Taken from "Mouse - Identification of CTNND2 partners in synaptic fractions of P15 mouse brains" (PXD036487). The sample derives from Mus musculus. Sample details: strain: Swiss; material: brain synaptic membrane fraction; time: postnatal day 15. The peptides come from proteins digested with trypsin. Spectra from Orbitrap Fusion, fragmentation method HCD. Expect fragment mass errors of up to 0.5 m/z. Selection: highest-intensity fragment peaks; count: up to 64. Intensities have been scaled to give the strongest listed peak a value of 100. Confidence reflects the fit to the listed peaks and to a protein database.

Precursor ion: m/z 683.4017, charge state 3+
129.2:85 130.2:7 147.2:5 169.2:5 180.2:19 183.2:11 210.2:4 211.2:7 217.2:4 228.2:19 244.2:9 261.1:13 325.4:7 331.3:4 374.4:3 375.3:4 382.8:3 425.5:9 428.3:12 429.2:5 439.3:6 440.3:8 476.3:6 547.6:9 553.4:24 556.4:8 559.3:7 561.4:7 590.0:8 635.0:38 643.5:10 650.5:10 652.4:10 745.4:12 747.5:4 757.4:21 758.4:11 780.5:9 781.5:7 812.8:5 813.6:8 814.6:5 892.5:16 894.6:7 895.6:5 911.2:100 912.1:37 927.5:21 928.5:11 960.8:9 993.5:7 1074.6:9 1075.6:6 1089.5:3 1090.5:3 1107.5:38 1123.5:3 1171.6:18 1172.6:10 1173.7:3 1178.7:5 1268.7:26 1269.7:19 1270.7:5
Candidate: KVPVKDLPPFGINSPQALK - almost certain, 99%
PTMs: none | Calculated mass: 2047.1830 Da | Precursor mass error: +0.1 ppm | Explained intensity: 59% | Protein: Rap guanine nucleotide exchange factor 2 (Rapgef2, Q8CHG7) | Residues: 1066-1084 | Measured neutral mass: 2047.183 Da
Fragment matches:
| m/z | ion |
|---|---|
| 129.2 | y(1)-18 |
| 147.2 | y(1) |
| 210.2 | b(2)-18 |
| 211.2 | b(2)-17 |
| 228.2 | b(2) |
| 331.3 | y(3) |
| 439.3 | b(8)^2+ |
| 556.4 | y(5) |
| 561.4 | b(10)^2+ |
| 590.0 | b(11)^2+ |
| 635.0 | y(12)^2+ |
| 643.5 | y(6) |
| 650.5 | b(6)-17 |
| 757.4 | y(7) |
| 758.4 | y(7) M+1 |
| 780.5 | b(7) |
| 812.8 | y(15)^2+ |
| 911.2 | y(17)^2+ |
| 927.5 | y(9) |
| 928.5 | y(9) M+1 |
| 960.8 | y(18)^2+ |
| 1074.6 | y(10) |
| 1075.6 | y(10) M+1 |
| 1171.6 | y(11) |
| 1172.6 | y(11) M+1 |
| 1178.7 | b(11) |
| 1268.7 | y(12) |
| 1269.7 | y(12) M+1 |